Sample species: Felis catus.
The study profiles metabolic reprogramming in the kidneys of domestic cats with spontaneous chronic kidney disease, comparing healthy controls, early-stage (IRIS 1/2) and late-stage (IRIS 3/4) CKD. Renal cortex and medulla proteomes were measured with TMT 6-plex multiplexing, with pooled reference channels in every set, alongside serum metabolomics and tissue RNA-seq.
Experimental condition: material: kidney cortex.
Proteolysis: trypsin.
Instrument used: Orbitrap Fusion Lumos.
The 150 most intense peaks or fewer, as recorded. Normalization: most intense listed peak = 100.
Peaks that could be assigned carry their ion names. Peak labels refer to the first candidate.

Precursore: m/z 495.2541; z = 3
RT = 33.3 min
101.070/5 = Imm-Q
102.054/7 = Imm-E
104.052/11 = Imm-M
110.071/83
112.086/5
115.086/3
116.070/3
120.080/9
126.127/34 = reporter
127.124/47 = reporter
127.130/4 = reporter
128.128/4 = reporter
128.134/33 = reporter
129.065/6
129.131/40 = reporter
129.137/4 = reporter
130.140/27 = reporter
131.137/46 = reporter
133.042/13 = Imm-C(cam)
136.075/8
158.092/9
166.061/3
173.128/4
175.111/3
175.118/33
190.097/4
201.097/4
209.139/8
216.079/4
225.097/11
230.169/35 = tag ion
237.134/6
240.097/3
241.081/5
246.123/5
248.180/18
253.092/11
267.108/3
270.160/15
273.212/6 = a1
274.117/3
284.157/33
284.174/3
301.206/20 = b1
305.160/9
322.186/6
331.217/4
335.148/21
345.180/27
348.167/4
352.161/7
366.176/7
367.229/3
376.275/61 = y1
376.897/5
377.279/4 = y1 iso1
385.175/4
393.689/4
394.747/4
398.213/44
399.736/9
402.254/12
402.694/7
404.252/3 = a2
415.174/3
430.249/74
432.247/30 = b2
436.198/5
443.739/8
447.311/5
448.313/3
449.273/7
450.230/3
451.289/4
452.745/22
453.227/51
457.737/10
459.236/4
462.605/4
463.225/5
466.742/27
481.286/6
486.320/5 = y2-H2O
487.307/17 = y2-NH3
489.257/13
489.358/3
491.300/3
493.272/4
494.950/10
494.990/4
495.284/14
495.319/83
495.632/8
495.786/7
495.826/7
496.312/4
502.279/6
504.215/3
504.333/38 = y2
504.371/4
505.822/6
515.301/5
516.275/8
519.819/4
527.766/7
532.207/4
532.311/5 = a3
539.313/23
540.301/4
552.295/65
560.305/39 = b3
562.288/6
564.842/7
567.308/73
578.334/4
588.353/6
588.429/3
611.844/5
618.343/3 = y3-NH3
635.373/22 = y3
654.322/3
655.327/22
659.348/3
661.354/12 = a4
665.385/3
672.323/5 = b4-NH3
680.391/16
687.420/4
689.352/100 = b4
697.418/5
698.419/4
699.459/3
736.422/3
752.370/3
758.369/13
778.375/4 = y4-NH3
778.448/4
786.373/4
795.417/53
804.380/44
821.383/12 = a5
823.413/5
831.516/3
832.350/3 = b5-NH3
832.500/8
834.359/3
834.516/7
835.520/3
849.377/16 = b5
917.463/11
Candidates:
- (+229.16)-AMQEC(+57.02)MQK(+229.16): 0.99
Calculated monoisotopic mass: 1482.7399 Da; Bond coverage: 7 of 7; Organism: Felis catus; Neutral mass: 1482.740 Da; Stretches of unproven order: none